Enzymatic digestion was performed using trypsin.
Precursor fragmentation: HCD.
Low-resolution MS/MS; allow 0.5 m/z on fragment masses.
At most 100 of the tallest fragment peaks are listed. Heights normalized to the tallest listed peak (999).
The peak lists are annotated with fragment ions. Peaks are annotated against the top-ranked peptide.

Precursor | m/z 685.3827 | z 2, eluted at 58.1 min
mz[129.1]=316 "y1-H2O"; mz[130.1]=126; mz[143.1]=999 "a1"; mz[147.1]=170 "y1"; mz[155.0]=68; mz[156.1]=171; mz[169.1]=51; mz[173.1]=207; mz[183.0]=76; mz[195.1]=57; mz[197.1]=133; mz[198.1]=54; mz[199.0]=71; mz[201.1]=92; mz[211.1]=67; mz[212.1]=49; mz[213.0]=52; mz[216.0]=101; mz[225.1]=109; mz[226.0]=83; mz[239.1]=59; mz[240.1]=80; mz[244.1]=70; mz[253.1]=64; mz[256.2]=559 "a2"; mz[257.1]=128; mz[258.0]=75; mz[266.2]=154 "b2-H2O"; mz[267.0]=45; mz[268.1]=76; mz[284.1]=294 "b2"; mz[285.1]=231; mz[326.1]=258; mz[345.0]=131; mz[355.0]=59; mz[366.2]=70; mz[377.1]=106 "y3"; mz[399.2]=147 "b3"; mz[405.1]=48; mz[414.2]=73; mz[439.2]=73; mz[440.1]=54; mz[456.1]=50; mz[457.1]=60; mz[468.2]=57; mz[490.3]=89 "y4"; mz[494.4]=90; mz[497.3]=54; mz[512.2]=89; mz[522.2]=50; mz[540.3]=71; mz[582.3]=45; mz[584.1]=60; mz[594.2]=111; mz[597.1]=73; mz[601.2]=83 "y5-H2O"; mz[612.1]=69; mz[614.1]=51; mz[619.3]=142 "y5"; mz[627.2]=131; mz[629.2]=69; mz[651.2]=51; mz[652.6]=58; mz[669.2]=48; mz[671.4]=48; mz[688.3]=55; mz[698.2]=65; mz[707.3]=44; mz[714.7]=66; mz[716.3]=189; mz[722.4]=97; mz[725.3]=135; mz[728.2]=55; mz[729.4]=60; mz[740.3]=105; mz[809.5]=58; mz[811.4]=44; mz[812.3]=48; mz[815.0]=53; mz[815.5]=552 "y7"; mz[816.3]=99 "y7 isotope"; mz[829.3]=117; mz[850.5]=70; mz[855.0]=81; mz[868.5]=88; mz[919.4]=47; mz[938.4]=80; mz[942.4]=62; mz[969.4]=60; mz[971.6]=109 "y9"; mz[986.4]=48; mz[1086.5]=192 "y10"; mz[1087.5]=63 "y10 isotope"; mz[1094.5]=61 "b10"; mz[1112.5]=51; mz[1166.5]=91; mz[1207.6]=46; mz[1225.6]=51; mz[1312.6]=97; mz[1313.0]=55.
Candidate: [Carbamidomethyl]-IIDGVPVEITEK, 65%
Precursor neutral mass: 1368.751 Da